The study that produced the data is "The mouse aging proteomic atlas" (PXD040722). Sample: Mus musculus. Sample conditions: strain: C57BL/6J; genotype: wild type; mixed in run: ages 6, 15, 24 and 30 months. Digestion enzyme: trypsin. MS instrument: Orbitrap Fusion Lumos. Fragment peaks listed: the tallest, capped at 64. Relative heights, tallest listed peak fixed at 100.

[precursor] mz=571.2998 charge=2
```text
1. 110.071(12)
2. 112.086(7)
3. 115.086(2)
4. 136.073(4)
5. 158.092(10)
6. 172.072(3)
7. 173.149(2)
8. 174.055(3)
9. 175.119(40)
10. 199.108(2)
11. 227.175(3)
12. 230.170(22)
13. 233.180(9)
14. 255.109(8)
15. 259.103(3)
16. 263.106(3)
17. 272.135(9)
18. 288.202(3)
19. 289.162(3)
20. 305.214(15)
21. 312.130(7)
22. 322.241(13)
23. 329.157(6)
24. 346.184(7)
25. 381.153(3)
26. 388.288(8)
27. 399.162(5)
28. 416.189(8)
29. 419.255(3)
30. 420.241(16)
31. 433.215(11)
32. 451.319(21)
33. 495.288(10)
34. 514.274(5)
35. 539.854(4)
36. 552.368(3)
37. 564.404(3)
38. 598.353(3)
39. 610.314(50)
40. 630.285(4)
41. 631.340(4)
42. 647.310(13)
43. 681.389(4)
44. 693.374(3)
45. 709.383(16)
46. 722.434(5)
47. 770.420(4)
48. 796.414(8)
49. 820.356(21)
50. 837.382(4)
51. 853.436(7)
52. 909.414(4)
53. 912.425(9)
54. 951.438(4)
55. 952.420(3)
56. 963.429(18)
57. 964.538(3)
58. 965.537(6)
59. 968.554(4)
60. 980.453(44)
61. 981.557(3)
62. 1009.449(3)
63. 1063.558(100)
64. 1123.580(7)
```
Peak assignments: immonium R-NH3 112.086, y1-NH3 158.092, y1 175.119, SGN internal 259.103, y2-NH3 272.135, y2 289.162, intact tag 305.214, y3-NH3 329.157, y3 346.184, y4-NH3 416.189, y4 433.215, b1 495.288, y5-H2O 514.274, b2 610.314, y6-NH3 630.285, y6 647.310, a3 681.389, b3 709.383, b4 796.414, b5 853.436
Suggested sequence: [TMTpro]-W[Trp->Kynurenin]DVSGNR
Confidence: 0.90
Formula: C42[13C]7H77N13[15N]2O16; Calculated monoisotopic mass: 1140.5848 Da; Precursor error: +0.2 ppm; Protein: Bifunctional glutamate/proline--tRNA ligase (Eprs1, Q8CGC7); Position in protein: 167-173; Organism: Mus musculus; Precursor neutral mass: 1140.585 Da; Residues whose order the peaks leave open: none